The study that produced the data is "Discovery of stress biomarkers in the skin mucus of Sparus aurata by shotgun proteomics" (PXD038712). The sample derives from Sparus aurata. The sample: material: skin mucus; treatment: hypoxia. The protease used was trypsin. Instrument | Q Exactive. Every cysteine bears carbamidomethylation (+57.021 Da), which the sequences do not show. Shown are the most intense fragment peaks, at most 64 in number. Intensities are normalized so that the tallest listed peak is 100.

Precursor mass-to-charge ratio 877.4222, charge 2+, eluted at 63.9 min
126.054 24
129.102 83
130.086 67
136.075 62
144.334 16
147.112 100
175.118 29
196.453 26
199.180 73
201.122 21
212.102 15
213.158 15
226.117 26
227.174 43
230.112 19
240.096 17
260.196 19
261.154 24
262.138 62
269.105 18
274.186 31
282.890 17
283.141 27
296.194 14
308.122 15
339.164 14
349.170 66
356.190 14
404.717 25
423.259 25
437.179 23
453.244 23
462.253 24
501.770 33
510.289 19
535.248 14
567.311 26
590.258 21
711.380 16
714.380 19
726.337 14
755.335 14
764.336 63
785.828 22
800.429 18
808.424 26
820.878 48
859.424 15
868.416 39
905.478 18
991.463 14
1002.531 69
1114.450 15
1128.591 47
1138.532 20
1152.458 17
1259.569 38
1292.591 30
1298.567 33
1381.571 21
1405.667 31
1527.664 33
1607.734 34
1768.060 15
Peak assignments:
147.112,y1 +K
262.138,y2 +D
349.170,y3 +S
462.253,y4 +L
991.463,y8
1138.532,y9 +F
1298.567,y10 +C
1527.664,y12 +TQ
764.336,y12 2+
820.878,y13 2+ +L
227.174,b2 +IL
1292.591,b10
1405.667,b11 +L
1607.734,b13 +SD
129.102,y1-H2O
130.086,y1-NH3
755.335,y12-H2O 2+
199.180,a2
868.416,p-H2O 2+
201.122,LS internal
212.102,TQ-H2O internal
230.112,TQ internal
Assignment: ILTQCFDREELSDK (99%)
Precursor error: -3.1 ppm | Intensity explained: 49% | Species: Sparus aurata | Order not shown by the fragments: T3-Q4, D7-E10